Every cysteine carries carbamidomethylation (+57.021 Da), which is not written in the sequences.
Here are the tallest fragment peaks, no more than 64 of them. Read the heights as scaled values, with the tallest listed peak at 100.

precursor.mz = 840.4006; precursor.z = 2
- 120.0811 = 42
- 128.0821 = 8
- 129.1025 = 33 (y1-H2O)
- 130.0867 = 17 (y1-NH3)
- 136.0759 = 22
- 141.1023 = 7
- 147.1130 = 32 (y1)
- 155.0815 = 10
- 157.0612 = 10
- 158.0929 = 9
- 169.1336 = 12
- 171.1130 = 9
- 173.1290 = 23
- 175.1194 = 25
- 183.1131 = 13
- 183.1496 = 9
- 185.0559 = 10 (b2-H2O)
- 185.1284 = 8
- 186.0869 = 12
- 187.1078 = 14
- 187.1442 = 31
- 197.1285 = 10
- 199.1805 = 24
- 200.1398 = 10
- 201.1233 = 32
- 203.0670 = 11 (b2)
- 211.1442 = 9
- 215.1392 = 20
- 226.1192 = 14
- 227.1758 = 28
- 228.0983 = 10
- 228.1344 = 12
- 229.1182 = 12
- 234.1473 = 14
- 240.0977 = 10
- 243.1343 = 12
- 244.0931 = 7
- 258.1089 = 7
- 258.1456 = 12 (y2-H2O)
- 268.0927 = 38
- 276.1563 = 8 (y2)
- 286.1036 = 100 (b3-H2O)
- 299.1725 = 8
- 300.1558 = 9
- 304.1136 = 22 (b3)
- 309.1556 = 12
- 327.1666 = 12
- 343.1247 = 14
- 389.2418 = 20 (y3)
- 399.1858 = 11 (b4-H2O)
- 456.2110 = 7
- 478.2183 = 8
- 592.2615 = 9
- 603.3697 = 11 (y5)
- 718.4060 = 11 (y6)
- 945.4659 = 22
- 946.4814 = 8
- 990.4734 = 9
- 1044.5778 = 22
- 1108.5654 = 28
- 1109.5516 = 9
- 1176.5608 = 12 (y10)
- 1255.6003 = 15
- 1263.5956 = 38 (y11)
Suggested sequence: DSTISDDDIDTILEK 99%
Chemical formula: C69H114N16O32
Monoisotopic mass: 1678.7785 Da
Mass error: +4.8 ppm
Share of listed intensity explained: 33%
Backbone bonds with an ion: 9 of 14
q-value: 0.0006
Protein match: Chromatin-remodeling complex ATPase chain isw-1 (isw-1, P41877)
Precursor neutral mass: 1678.787 Da

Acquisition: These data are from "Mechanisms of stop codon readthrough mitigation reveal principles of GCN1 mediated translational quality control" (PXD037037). Species listed for the study: Caenorhabditis elegans and Homo sapiens. Peptides were produced with trypsin as the protease. The mass spectrometer used was Q Exactive HF, with HCD as the fragmentation method.